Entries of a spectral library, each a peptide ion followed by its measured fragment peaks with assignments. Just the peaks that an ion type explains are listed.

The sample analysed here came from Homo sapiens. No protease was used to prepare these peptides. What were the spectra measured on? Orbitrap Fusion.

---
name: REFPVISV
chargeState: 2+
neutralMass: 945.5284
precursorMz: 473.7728
mass_to_charge: [829.467, 742.428, 714.429, 629.342, 601.347, 433.219, 405.223, 286.151, 269.125, 205.119, 187.108, 120.081, 118.086, 112.087]
abundance: [7, 24, 69, 100, 97, 44, 6, 8, 5, 36, 9, 11, 24, 3]
assignment: ["b(7)", "b(6)", "a(6)", "b(5)", "a(5)", "b(3)", "a(3)", "b(2)", "b(2)-NH3", "y(2)", "y(2)-H2O", "imm F", "y(1)", "imm R-NH3"]
ID confidence: high

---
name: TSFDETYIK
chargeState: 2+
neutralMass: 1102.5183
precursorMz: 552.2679
mass_to_charge: [1002.476, 915.446, 768.379, 653.352, 524.310, 509.191, 493.195, 423.262, 392.146, 346.125, 328.115, 260.197, 189.087, 161.092, 147.113, 136.076, 129.103, 120.081]
abundance: [27, 96, 100, 40, 31, 6, 6, 16, 6, 21, 15, 23, 22, 48, 25, 23, 89, 69]
assignment: ["y(8)", "y(7)", "y(6)", "y(5)", "y(4)", "internal DETY", "internal FDET", "y(3)", "internal FDE", "internal DET", "internal DET-H2O", "y(2)", "b(2)", "a(2)", "y(1)", "imm Y", "y(1)-H2O", "imm F"]
ID confidence: high

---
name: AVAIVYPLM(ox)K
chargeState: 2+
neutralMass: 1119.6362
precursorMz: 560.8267
mass_to_charge: [950.539, 886.541, 879.502, 815.502, 766.419, 702.419, 667.350, 603.353, 504.286, 440.287, 407.231, 358.180, 355.234, 327.240, 294.148, 284.197, 242.150, 230.150, 211.144, 185.129, 171.113, 157.134, 143.118, 136.076, 129.102]
abundance: [19, 16, 8, 7, 35, 23, 59, 23, 100, 58, 4, 15, 6, 6, 19, 5, 49, 8, 5, 7, 57, 18, 57, 31, 18]
assignment: ["y(8)", "y(8)-CH4SO", "y(7)", "y(7)-CH4SO", "y(6)", "y(6)-CH4SO", "y(5)", "y(5)-CH4SO", "y(4)", "y(4)-CH4SO", "y(3)", "internal PLM(ox)", "b(4)", "a(4)", "y(2)", "internal VAI", "b(3)", "y(2)-CH4SO", "internal PL", "internal AI", "b(2)", "internal AI-CO", "a(2)", "imm Y", "y(1)-H2O"]
ID confidence: high

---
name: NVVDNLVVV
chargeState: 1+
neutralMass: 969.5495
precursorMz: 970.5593
mass_to_charge: [754.411, 737.384, 655.342, 638.316, 627.346, 542.259, 525.233, 442.230, 428.214, 343.161, 329.146, 327.203, 313.188, 214.119, 186.124]
abundance: [9, 19, 100, 73, 8, 21, 29, 70, 28, 54, 40, 17, 45, 78, 52]
assignment: ["b(7)", "b(7)-NH3", "b(6)", "b(6)-NH3", "a(6)", "b(5)", "b(5)-NH3", "internal VDNL", "b(4)", "internal DNL", "internal VDN", "internal NLV", "b(3)", "b(2)", "a(2)"]
ID confidence: high

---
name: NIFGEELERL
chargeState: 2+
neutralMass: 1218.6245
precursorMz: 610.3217
mass_to_charge: [992.507, 975.477, 974.498, 845.440, 827.425, 788.418, 659.374, 530.330, 463.182, 417.247, 375.204, 316.114, 288.204, 228.135, 205.097, 200.140, 120.081]
abundance: [100, 3, 2, 47, 2, 5, 9, 6, 1, 2, 2, 1, 3, 8, 1, 39, 6]
assignment: ["y(8)", "y(8)-NH3", "y(8)-H2O", "y(7)", "y(7)-H2O", "y(6)", "y(5)", "y(4)", "internal FGEE", "y(3)", "b(3)", "internal GEE", "y(2)", "b(2)", "internal FG", "a(2)", "imm F"]
ID confidence: high